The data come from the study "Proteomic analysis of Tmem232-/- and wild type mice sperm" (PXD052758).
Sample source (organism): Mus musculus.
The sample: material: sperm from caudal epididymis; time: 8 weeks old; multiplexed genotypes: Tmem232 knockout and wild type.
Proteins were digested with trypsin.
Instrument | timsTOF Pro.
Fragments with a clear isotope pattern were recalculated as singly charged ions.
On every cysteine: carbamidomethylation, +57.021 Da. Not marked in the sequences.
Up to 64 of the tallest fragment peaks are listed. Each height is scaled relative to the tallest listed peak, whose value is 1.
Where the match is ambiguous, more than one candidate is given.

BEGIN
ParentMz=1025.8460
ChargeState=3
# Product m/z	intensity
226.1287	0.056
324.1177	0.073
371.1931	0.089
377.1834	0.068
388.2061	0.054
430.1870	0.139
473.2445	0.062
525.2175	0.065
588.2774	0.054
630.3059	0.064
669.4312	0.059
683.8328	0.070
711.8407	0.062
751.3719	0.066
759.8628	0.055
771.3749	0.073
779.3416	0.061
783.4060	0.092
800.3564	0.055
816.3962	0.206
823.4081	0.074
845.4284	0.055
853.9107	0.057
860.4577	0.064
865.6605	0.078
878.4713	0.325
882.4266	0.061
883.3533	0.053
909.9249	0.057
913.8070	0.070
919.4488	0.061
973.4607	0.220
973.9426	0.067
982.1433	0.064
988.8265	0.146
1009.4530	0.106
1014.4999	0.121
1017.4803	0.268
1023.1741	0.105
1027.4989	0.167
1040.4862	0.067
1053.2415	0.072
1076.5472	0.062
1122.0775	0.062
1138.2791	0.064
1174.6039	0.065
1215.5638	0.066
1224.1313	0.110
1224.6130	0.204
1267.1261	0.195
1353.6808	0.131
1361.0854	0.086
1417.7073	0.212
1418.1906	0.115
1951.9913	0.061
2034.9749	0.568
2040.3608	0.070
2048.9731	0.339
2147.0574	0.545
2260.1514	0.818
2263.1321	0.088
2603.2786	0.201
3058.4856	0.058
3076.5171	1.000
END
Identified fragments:
mz,ion
878.4713,y7
853.9107,y15 2+
1017.4803,y18 2+ +AQQ
2147.0574,y19 +L
2260.1514,y20 +L
1267.1261,y22 2+ +SW
1417.7073,y25 2+ +ETA
371.1931,b3 +LQE
630.3059,b6 +TAS
816.3962,b7 +W
759.8628,y13-H2O 2+
973.4607,y17-NH3 2+
1224.6130,b11-NH3
Proposed peptide: LQETASWLLAQQLGDGSFHDPCPVIHR
How sure: fairly high
Explained intensity: 36%
Bond coverage: 9 of 26
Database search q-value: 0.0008
Observed mass: 3074.516 Da